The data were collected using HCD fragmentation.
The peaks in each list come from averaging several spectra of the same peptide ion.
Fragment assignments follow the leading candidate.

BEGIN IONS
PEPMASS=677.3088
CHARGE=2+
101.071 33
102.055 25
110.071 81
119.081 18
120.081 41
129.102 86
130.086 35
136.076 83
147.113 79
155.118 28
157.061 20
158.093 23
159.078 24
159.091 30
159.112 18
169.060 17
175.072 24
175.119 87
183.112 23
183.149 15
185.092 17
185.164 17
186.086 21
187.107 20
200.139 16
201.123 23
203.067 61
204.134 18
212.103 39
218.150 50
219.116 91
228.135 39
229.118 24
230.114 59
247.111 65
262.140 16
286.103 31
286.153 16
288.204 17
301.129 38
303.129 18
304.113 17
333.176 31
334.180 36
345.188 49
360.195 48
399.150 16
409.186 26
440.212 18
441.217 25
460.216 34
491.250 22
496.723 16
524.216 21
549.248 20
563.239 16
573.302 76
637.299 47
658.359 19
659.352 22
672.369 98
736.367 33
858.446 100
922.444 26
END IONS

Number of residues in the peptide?
The peptide has 11 residues.

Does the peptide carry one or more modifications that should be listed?
Yes, the peptide bears oxidation on M10.

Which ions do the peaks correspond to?
858.45 (y7-CH4SO), 672.37 (y6-CH4SO), 175.12 (y1), 573.30 (y5-CH4SO), 203.07 (b2), 345.19 (y3-CH4SO), 637.30 (y5), 460.22 (y4-CH4SO), 736.37 (y6), 101.07 (immonium Q), 286.10 (b3-H2O), 159.09 (immonium W), 409.19 (y3), 922.44 (y7), 175.07 (a2), 158.09 (y1-NH3), 524.22 (y4), 304.11 (b3)

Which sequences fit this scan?
SDTQWVIDSM(ox)R
Estimated probability: 99%

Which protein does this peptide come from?
Galactose/methyl galactoside import ATP-binding protein MglA (mglA, P0AAG8), residues 384 to 394.

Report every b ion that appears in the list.
b2 and b3.

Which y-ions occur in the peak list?
y1, y3, y4, y5, y6 and y7.